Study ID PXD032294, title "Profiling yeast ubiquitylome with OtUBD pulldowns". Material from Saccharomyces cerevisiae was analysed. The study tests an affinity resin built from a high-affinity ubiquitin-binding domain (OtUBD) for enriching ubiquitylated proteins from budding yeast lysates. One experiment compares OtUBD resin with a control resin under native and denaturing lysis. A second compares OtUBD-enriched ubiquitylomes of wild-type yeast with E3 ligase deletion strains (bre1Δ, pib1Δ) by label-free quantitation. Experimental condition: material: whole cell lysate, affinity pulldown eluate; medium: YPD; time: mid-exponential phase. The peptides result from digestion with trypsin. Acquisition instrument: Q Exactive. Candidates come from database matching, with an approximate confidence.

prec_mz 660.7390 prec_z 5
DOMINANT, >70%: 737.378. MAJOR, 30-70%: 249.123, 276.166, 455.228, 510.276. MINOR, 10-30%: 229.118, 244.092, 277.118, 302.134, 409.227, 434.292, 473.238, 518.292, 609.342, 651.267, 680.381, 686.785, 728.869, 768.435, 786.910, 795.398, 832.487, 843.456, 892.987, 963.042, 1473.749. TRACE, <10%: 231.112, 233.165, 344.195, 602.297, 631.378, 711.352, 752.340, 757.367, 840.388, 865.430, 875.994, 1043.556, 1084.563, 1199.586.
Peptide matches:
* EFLTFYGLNESDVVLVPNKDNHHLLETR (90%)
Elemental formula: C149H227N39O46 | Calculated mass: 3298.6622 Da | Cleavages seen: 11 of 27 | Neutral mass: 3298.659 Da
Interpreted peaks:
mz,ion
244.09,NE internal
249.12,a2
276.17,y2
277.12,b2
302.13,SDV internal
473.24,b4-18
510.28,y8^2+
518.29,y4
631.38,y5
728.87,y12-17^2+
737.38,y12^2+
768.44,y6
786.91,y13^2+
840.39,b7-18
843.46,y14^2+
892.99,y15^2+
1043.56,y18^2+
1473.75,y12